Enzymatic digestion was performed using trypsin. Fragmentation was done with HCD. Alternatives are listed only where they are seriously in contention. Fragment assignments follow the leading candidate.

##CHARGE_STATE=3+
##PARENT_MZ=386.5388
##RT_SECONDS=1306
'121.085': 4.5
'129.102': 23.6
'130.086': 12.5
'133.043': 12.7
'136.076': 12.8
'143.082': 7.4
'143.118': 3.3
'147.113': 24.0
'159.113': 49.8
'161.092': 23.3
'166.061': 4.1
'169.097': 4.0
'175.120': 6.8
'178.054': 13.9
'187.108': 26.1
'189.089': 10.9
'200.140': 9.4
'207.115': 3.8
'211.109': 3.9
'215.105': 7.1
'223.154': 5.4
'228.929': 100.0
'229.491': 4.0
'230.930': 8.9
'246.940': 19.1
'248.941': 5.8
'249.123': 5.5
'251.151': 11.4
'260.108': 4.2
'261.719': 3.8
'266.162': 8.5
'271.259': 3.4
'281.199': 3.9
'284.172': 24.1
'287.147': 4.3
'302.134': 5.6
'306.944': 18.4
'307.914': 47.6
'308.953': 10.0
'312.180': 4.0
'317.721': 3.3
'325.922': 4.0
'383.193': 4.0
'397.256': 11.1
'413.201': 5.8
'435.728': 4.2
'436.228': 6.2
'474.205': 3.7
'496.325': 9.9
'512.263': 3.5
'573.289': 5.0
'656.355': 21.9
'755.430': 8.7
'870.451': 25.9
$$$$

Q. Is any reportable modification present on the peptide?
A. Yes, namely carbamidomethylation on C6.

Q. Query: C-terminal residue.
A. Lysine, symbol K.

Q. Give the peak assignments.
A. 147.113 y1; 284.172 y2; 397.256 y3; 496.325 y4; 656.355 y5; 755.430 y6; 870.451 y7; 435.728 y7^2; 189.089 b2; 129.102 y1-H2O; 130.086 y1-NH3; 266.162 y2-H2O; 161.092 a2; 302.134 int(SVD); 474.205 int(VDVC(cam)); 133.043 Imm-C(cam)

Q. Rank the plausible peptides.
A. TSVDVC(cam)VLHK, secure, 99%

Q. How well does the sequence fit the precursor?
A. The calculated m/z equals 386.5376; accordingly, the error equals +3.0 ppm.